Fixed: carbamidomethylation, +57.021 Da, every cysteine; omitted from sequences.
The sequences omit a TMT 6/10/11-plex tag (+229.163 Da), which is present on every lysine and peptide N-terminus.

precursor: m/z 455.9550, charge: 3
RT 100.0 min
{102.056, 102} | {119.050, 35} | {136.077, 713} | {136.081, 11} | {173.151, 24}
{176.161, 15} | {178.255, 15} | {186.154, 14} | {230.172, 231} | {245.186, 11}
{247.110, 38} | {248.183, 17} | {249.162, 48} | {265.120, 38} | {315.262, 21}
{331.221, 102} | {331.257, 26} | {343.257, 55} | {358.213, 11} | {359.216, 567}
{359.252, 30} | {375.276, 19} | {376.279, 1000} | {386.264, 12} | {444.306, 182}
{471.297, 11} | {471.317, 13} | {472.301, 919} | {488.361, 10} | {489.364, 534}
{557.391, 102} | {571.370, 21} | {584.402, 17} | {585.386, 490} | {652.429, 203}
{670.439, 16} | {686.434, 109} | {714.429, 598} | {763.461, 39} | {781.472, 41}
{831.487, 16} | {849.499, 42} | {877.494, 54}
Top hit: ELIEYLK (60%) or EIIEYLK (40%)
The sequence fits with Ile and with Leu.
Precursor neutral mass: 1364.843 Da
Peak assignments for the first candidate:
376.28: y1
489.36: y2
245.19: y2^2
652.43: y3
781.47: y4
359.22: b1
472.30: b2
585.39: b3
714.43: b4
877.49: b5
359.25: y1-NH3
763.46: y4-H2O
331.22: a1
444.31: a2
557.39: a3
686.43: a4
849.50: a5
102.06: imm. E
136.08: imm. Y
230.17: intact tag

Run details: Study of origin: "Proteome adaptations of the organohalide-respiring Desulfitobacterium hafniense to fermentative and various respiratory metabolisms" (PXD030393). The specimen is from Desulfitobacterium hafniense DCB-2. Experimental condition: strain: DCB-2; material: cells; extract: OFF-Gel peptide fraction; fraction: 02. Proteolysis was carried out with trypsin. Precursors were fragmented using HCD; instrument: Orbitrap Fusion Lumos.